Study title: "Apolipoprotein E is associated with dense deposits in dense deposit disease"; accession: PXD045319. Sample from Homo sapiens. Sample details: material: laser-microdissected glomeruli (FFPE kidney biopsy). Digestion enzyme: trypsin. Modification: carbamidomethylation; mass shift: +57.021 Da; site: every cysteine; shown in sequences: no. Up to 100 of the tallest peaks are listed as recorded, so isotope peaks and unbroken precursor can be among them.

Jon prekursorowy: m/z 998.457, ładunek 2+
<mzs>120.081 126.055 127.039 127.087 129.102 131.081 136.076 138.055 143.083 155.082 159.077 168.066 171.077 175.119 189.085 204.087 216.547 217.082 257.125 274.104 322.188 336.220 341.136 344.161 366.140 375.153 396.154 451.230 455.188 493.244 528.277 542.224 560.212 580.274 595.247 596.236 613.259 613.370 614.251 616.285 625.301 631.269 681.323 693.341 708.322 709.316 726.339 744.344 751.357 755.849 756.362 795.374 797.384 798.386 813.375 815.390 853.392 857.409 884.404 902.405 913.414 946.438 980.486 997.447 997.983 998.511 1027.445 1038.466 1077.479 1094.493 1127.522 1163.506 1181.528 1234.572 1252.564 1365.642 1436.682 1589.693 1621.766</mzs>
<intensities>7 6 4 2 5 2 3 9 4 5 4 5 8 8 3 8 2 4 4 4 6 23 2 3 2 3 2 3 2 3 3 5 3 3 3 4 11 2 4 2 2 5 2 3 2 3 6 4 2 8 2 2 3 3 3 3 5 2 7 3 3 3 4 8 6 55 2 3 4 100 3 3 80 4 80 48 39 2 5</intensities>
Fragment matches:
y(1) 175.119
y(2) 322.188
y(3) 451.230
y(4) 580.274
y(6) 853.392
y(9) 1094.493
y(10) 1181.528
y(11) 1252.564
y(12) 1365.642
y(13) 1436.682
y(15) 1621.766
b(2) 217.082
b(3) 274.104
b(4) 375.153
b(7) 631.269
b(9) 815.390
y(10)-18 1163.506
y(18)-17^2 946.438
b(6)-18 542.224
b(7)-18 613.259
b(8)-18 726.339
b(9)-18 797.384
b(10)-18 884.404
a(2) 189.085
internal-PG-28 127.087
internal-GT-28 131.081
internal-PG 155.082
internal-GT 159.077
internal-GQA 257.125
immonium F 120.081
Matches:
1) SEGTGQALASPGSCLEEFR	99%
Mods: only the fixed ones
Calculated mass: 1994.9004 Da
Share of listed intensity explained: 65%
Cleavages seen: 13 of 18
From protein: Collagen alpha-3(IV) chain (COL4A3, Q01955)
Position in protein: 1591-1609
Organism: Homo sapiens
Termini: one end was not made by the enzyme
Order taken from the database: S1-E2, G5-Q6, P11-S13, C14-L15